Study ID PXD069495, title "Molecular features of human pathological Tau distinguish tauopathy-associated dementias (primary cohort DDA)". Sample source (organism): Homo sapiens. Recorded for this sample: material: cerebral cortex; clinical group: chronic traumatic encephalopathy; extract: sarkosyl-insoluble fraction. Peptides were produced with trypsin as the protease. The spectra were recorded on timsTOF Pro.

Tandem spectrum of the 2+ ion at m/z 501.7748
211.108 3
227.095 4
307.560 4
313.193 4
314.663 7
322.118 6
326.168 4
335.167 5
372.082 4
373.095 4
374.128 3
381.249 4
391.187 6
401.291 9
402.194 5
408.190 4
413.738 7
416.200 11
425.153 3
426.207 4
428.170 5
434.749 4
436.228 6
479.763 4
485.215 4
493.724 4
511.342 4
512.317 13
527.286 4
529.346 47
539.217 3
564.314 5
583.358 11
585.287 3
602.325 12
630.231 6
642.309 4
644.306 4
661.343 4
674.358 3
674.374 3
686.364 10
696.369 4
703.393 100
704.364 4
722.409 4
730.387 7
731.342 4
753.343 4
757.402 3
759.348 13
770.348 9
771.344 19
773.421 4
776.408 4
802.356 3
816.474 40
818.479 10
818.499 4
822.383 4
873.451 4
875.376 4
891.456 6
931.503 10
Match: ADLC(+71.04)QLIR - 0.99
Formula: C42H75N13O13S; Theoretical neutral mass: 1001.5328 Da; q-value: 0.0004; Source protein: Protein mono-ADP-ribosyltransferase PARP4 (PARP4, Q9UKK3); Position in protein: 347-354; Protein's organism: Homo sapiens; Measured neutral mass: 1001.535 Da
Assigned peaks:
401.291,y3
512.317,y4-17
529.346,y4
686.364,y5-17
703.393,y5
816.474,y6
931.503,y7